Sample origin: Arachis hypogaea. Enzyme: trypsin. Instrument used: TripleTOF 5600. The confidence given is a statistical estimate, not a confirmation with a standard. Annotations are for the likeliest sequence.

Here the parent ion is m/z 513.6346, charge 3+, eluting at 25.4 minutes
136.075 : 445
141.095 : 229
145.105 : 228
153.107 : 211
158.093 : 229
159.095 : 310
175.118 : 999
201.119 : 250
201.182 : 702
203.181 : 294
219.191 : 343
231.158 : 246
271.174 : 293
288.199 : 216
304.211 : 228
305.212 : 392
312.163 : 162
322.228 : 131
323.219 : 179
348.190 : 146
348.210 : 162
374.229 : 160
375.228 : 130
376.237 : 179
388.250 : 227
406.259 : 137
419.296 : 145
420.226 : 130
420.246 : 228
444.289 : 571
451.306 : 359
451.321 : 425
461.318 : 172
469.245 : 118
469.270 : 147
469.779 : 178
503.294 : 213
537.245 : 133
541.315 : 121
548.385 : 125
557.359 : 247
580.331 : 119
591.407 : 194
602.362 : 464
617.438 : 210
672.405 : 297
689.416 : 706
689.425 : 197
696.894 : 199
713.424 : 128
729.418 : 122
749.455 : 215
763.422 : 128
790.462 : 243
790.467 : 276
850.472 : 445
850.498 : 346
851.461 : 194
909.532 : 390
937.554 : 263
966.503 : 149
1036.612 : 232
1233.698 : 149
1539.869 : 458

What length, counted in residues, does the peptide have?
A total of 10 residues.

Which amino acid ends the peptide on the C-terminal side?
Arginine, R.

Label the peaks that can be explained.
175.118: y1; 288.199: y2; 375.228: y3; 503.294: y4; 602.362: y5; 850.472: y7; 461.318: b1; 231.158: b1++; 689.425: b3; 790.467: b4; 937.554: b5; 469.270: b5++; 1036.612: b6; 158.093: y1-NH3; 271.174: y2-NH3; 557.359: b2-NH3; 672.405: b3-NH3; 1233.698: b8-H2O; 348.190: internal-TFV; 305.212: whole tag

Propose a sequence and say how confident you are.
[iTRAQ8plex]-RIDTFVQSIR, probability 99%